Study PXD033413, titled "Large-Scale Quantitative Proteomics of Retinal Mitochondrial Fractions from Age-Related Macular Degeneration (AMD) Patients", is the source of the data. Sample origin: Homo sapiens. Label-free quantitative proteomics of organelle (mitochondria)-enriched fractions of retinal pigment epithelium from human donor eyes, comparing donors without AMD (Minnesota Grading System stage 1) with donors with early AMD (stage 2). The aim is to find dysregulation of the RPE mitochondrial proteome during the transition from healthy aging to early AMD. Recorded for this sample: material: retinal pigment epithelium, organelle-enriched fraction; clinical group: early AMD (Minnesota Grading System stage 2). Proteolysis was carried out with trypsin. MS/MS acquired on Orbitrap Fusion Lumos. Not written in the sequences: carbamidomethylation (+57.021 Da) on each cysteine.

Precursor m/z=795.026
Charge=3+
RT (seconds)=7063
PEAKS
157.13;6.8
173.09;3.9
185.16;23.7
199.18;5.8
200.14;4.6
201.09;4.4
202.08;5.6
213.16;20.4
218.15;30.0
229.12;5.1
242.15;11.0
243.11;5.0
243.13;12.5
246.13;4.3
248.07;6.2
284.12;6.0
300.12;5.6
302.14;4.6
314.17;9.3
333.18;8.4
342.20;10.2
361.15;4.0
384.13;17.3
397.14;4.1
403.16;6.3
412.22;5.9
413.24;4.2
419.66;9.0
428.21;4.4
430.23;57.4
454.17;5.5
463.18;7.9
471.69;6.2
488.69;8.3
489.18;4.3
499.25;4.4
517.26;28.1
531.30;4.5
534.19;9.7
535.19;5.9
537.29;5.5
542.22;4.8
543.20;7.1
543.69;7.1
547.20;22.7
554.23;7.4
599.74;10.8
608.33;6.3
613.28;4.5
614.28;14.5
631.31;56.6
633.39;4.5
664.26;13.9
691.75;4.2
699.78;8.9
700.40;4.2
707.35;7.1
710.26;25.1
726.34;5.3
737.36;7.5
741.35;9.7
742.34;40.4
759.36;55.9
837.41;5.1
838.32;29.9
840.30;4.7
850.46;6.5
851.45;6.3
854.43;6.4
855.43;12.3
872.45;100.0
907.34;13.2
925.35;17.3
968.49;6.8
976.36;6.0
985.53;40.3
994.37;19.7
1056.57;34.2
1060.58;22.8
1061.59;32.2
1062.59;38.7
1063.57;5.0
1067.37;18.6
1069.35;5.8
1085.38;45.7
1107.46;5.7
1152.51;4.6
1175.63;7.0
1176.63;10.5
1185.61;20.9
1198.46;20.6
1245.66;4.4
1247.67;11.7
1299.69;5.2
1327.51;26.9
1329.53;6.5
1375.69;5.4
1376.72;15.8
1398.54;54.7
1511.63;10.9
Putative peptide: DMHYYQSCLEAILQNSPDAK
P(correct): 99%
Modifications: only the fixed ones | Chemical formula: C102H155N27O35S2 | Theoretical neutral mass: 2382.0620 Da | Explained intensity: 70% | Backbone bonds with an ion: 16 of 19 | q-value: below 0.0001 | Neutral mass: 2382.056 Da | Stretches of unproven order: D1-H3, A19-K20
Marked peaks:
173.09 EA-CO internal
200.14 y2-H2O+
201.09 EA internal
202.08 NS internal
218.15 y2+
242.15 LQ internal
243.11 QN internal
243.13 LE internal
248.07 SC internal
284.12 PDA internal
300.12 SPD internal
314.17 LEA internal
333.18 y3+
361.15 SCL internal
384.13 b3+
403.16 CLE internal
412.22 y4-H2O+
419.66 b6++
428.21 y8-NH3++
430.23 y4+
454.17 b7-H2O++
463.18 b7++
499.25 y5-H2O+
517.26 y5+
534.19 b8-H2O++
543.20 b8++
547.20 b4+
599.74 b9++
614.28 y6-NH3+
631.31 y6+
664.26 b10++
699.78 b11++
710.26 b5+
741.35 y7-H2O+
742.34 y7-NH3+
759.36 y7+
837.41 y15++
838.32 b6+
855.43 y8-NH3+
872.45 y8+
907.34 b7-H2O+
925.35 b7+
985.53 y9+
1056.57 y10+
1067.37 b8-H2O+
1085.38 b8+
1185.61 y11+
1198.46 b9+
1327.51 b10+
1398.54 b11+
1511.63 b12+